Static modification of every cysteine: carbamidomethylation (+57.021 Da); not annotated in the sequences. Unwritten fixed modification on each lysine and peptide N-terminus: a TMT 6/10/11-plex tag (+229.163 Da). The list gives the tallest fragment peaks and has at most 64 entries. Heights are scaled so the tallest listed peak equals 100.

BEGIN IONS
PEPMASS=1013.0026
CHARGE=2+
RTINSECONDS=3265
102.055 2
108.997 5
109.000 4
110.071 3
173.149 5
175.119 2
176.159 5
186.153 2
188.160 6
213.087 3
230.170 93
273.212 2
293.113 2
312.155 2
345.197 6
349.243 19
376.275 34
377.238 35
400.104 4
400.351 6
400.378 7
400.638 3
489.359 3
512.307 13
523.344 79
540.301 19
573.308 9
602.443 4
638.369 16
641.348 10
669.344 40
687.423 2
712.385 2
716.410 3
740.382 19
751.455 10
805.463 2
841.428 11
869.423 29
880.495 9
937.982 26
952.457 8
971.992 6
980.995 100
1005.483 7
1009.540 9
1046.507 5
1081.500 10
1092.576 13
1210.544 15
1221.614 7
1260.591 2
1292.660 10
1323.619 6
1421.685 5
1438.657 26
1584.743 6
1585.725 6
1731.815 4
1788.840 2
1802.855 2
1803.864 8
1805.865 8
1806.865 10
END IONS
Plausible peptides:
- FYEAEM(+15.99)EELDFK, very high, 99%
Calculated mass: 2023.9854 Da
Explained intensity: 78%
Explained peaks: 980.995 is precursor-CH4SO++, 230.170 is intact tag, 523.344 is y2+, 669.344 is b3+, 377.238 is b1+, 376.275 is y1+, 869.423 is b5+, 1438.657 is b10-CH4SO+, 740.382 is b4+, 349.243 is a1+, 540.301 is b2+, 638.369 is y3+, 1210.544 is b8-CH4SO+, 1092.576 is y7-CH4SO+, 512.307 is a2+, 841.428 is a5+, 641.348 is a3+, 1292.660 is y9-CH4SO+, 1081.500 is b7-CH4SO+, 751.455 is y4+, 1009.540 is y6+, 880.495 is y5+, 952.457 is b6-CH4SO+, 1221.614 is y8-CH4SO+, 1585.725 is b11-CH4SO+, 712.385 is a4+, 293.113 is int(YE), 102.055 is Imm-E

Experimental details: Sample: Rattus norvegicus. The protease here was trypsin. Instrument and fragmentation method: Q Exactive, HCD.